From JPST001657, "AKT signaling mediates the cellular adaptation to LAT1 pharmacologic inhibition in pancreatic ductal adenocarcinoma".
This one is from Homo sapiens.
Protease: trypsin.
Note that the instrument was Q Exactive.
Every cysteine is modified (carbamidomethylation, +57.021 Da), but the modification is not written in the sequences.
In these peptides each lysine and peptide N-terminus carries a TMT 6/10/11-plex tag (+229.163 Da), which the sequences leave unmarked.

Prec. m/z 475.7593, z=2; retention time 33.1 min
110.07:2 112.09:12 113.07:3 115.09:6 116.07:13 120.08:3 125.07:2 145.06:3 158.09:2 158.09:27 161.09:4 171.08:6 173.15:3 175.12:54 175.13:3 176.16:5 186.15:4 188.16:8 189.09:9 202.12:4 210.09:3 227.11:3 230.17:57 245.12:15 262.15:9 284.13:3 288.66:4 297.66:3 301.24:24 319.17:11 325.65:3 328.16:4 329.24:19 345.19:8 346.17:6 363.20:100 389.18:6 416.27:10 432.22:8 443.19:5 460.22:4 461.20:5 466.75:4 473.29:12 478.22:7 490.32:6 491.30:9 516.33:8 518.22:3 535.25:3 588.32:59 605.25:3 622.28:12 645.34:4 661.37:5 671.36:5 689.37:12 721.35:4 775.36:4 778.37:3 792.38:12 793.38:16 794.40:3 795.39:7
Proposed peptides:
* VSGN[+0.9840]TSR, probability 0.99
Calculated mass: 949.5032 Da | Matched intensity: 73% | Bond coverage: 6 of 6 | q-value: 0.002 | From protein: Heterogeneous nuclear ribonucleoproteins C1/C2 (HNRNPC, P07910) | Location: 161-167 | Protein's organism: Homo sapiens | Measured neutral mass: 949.504 Da | Stretches of unproven order: none
Ions assigned: 363.20: y_3, 588.32: b_4, 230.17: tag ion, 175.12: y_1, 158.09: y_1-NH3, 301.24: a_1, 329.24: b_1, 245.12: y_2-NH3, 622.28: y_6, 689.37: b_5, 473.29: b_3, 112.09: imm. R-NH3, 416.27: b_2, 189.09: int(TS), 262.15: y_2, 345.19: y_3-H2O, 478.22: y_4, 346.17: y_3-NH3, 171.08: int(TS-H2O), 661.37: a_5, 671.36: b_5-H2O, 461.20: y_4-NH3, 161.09: int(TS-CO), 460.22: y_4-H2O, 466.75: p-H2O^2+, 518.22: y_5-NH3, 145.06: int(SG), 535.25: y_5, 605.25: y_6-NH3